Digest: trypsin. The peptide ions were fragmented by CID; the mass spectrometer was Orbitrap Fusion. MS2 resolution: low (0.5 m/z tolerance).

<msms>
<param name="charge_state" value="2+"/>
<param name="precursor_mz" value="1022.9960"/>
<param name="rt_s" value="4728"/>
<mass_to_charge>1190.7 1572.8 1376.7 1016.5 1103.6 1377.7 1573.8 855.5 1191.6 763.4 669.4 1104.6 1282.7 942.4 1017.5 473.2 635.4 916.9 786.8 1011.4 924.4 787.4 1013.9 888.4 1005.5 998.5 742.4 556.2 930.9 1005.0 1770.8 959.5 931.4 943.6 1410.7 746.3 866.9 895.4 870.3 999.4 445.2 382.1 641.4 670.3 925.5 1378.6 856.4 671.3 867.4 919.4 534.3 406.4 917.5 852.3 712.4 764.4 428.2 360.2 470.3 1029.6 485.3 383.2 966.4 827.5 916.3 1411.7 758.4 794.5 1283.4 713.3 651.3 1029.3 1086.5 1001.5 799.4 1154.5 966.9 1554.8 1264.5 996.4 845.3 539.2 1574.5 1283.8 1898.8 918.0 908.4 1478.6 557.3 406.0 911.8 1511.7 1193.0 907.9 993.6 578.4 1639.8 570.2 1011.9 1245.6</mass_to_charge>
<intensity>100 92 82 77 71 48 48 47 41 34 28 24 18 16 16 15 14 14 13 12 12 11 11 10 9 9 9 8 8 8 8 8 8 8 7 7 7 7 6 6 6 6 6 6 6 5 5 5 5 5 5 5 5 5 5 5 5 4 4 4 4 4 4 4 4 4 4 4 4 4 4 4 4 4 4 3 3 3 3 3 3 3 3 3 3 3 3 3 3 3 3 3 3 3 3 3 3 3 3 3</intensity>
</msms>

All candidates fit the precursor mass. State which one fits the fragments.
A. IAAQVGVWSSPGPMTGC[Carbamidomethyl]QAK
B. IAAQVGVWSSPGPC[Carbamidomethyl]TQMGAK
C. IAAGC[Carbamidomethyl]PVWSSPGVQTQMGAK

Choice C, IAAGC[Carbamidomethyl]PVWSSPGVQTQMGAK. Count the b and y ions that match: 5 for A, 12 for B and 27 for C.

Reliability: 99%
Peak assignments:
mz,ion
406.4,y4
445.2,a5
473.2,b5
534.3,y5
570.2,b6
635.4,y6
641.4,a7
651.3,b7-H2O
669.4,b7
670.3,b7 M+1
746.3,y7-NH3
763.4,y7
764.4,y7 M+1
786.8,y15++
827.5,a8
855.5,b8
856.4,b8 M+1
895.4,y17++
919.4,y9
924.4,b9-H2O
930.9,y18++
942.4,b9
943.6,b9 M+1
998.5,y10-H2O
999.4,y10-H2O M+1
1001.5,a10
1011.4,b10-H2O
1013.9,p-H2O++
1016.5,y10
1017.5,y10 M+1
1029.6,b10
1086.5,y11-NH3
1103.6,y11
1104.6,y11 M+1
1190.7,y12
1191.6,y12 M+1
1282.7,b13
1376.7,y13
1377.7,y13 M+1
1410.7,b14
1411.7,b14 M+1
1511.7,b15
1554.8,y15-H2O
1572.8,y15
1573.8,y15 M+1
1639.8,b16
1770.8,b17
1898.8,b19